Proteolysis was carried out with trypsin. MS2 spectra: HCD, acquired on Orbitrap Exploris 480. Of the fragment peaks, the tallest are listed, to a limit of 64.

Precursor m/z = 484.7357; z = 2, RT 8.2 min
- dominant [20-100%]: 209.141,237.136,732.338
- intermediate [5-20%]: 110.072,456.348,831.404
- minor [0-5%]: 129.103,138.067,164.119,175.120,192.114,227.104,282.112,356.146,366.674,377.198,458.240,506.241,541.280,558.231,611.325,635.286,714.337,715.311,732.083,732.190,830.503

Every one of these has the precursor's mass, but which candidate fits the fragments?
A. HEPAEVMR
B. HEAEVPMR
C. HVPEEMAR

Candidate C: HVPEEMAR. Matched fragment ions of the b and y series: 2 for A, 2 for B and 8 for C.

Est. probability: 99%
Fragment ions: {"110.072": "immonium H", "175.120": "y1+", "209.141": "a2+", "227.104": "internal PE", "237.136": "b2+", "356.146": "internal PEE", "366.674": "y6++", "377.198": "y3+", "506.241": "y4+", "635.286": "y5+", "715.311": "y6-NH3+", "732.338": "y6+", "831.404": "y7+"}